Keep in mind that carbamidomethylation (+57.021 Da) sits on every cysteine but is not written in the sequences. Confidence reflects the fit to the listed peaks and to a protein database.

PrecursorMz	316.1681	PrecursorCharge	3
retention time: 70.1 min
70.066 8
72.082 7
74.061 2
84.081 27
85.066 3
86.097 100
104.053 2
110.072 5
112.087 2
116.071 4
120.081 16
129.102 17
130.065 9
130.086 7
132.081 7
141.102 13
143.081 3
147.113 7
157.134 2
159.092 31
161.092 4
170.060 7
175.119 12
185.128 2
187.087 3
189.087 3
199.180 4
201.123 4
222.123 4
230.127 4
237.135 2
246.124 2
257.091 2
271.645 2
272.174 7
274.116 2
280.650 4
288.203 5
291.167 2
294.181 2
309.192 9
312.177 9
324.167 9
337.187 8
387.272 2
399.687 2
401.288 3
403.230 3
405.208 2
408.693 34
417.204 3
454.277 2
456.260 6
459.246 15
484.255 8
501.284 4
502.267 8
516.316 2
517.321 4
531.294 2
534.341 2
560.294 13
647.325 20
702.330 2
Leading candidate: LWSTFHR
Confidence in the match: 99%
PTMs: none
Calculated mass: 945.4821 Da
Precursor mass error: +0.4 ppm
Source protein: Aldo-keto reductase family 1 member C3 (AKR1C3, P42330)
Taxon: Homo sapiens
Neutral mass: 945.482 Da
Peaks accounted for: {"86.097": "imm. L/I", "408.693": "y6-17^2+", "159.092": "imm. W", "647.325": "y5", "120.081": "imm. F", "459.246": "y3", "560.294": "y4", "175.119": "y1", "312.177": "y2", "324.167": "y5^2+", "272.174": "a2", "110.072": "imm. H", "161.092": "int(ST-28)", "280.650": "y4^2+", "230.127": "y3^2+", "189.087": "int(ST)", "417.204": "y6^2+", "112.087": "imm. R-17", "246.124": "int(WS-28)", "271.645": "y4-18^2+", "274.116": "int(WS)", "74.061": "imm. T"}

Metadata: Species: Homo sapiens. Sample details: material: glioblastoma cell line cells. Peptides were fragmented with HCD.